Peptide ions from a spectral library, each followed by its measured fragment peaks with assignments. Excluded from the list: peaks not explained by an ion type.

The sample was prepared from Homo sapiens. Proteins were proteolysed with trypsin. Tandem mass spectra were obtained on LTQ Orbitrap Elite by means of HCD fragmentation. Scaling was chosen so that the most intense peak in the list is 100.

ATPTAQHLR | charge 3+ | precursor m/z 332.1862
pico 145.098 intens. 100 a2+
pico 155.081 intens. 6 b2-H2O+
pico 158.093 intens. 9 y1-NH3+
pico 171.113 intens. 45 internal TP-CO
pico 173.093 intens. 45 b2+
pico 175.120 intens. 69 y1+
pico 181.098 intens. 33 internal TP-H2O
pico 199.108 intens. 17 internal TP
pico 200.105 intens. 4 internal AQ
pico 213.135 intens. 9 y3++
pico 223.156 intens. 6 internal HL-CO
pico 251.151 intens. 11 internal HL
pico 252.133 intens. 8 b3-H2O+
pico 268.651 intens. 18 y4-NH3++
pico 271.177 intens. 5 y2-NH3+
pico 274.825 intens. 15 y7+++
pico 277.166 intens. 5 y4++
pico 288.204 intens. 40 y2+
pico 312.683 intens. 17 y5++
pico 337.162 intens. 10 internal AQH
pico 354.202 intens. 6 y6-H2O++
pico 354.698 intens. 4 y6-NH3++
pico 363.208 intens. 24 y6++
pico 398.204 intens. 4 internal PTAQ
pico 408.237 intens. 13 y3-NH3+
pico 411.733 intens. 9 y7++
pico 425.263 intens. 54 y3+
pico 438.212 intens. 8 internal TAQH
pico 450.244 intens. 4 internal AQHL
pico 535.310 intens. 4 y4-H2O+
pico 536.296 intens. 15 y4-NH3+
pico 553.322 intens. 42 y4+
pico 607.336 intens. 10 y5-NH3+
pico 624.359 intens. 76 y5+
pico 707.394 intens. 6 y6-H2O+
pico 708.384 intens. 9 y6-NH3+
pico 725.407 intens. 92 y6+
Confidence: confident